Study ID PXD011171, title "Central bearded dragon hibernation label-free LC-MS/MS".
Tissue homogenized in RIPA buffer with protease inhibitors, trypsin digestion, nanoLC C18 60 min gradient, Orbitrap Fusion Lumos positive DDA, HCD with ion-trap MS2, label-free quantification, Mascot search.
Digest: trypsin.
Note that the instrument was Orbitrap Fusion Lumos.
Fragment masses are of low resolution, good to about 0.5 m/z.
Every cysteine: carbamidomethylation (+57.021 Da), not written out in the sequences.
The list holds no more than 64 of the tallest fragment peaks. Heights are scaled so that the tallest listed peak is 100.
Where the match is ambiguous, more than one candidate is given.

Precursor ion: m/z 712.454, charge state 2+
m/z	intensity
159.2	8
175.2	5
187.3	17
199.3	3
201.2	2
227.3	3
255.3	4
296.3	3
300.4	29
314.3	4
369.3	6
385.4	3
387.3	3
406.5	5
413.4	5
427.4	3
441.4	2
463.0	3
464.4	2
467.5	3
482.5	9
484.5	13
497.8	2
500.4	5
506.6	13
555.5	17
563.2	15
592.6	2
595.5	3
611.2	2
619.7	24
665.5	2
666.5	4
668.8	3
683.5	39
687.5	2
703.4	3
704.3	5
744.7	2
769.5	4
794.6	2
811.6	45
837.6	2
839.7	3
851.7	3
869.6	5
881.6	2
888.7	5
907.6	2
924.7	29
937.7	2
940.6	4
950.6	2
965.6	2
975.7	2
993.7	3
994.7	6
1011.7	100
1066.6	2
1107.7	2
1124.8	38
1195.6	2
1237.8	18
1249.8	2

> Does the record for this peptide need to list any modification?
Negative.

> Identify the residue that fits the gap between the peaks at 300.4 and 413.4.
Between the peaks lies a gap of 113.0, matching leucine or isoleucine (L/I), for which the residue mass is 113.1.

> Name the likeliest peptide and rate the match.
SVLISLKQAPLVR [high]

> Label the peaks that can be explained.
159.2 -> a2 | 175.2 -> y1 | 187.3 -> b2 | 300.4 -> b3 | 369.3 -> y3-H2O | 385.4 -> a4 | 387.3 -> y3 | 406.5 -> y7++ | 413.4 -> b4 | 463.0 -> y8++ | 467.5 -> y4-NH3 | 482.5 -> b5-H2O | 484.5 -> y4 | 500.4 -> b5 | 506.6 -> y9++ | 555.5 -> y5 | 563.2 -> y10++ | 595.5 -> b6-H2O | 619.7 -> y11++ | 665.5 -> y6-H2O | 666.5 -> y6-NH3 | 683.5 -> y6 | 794.6 -> y7-NH3 | 811.6 -> y7 | 851.7 -> b8-H2O | 869.6 -> b8 | 907.6 -> y8-NH3 | 924.7 -> y8 | 940.6 -> b9 | 993.7 -> y9-H2O | 994.7 -> y9-NH3 | 1011.7 -> y9 | 1124.8 -> y10 | 1237.8 -> y11 | 1249.8 -> b12

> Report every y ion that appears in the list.
y1, y3, y4, y5, y6, y7, y8, y9, y10 and y11.

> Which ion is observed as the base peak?
The peak at m/z 1011.7 is y9: the last 9 residues (SLKQAPLVR), charge 1+.

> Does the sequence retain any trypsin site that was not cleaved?
The enzyme failed to cut after K7, giving a count of 1.

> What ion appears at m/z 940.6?
m/z 940.6 represents b9, namely the first 9 residues (SVLISLKQA), charge 1+.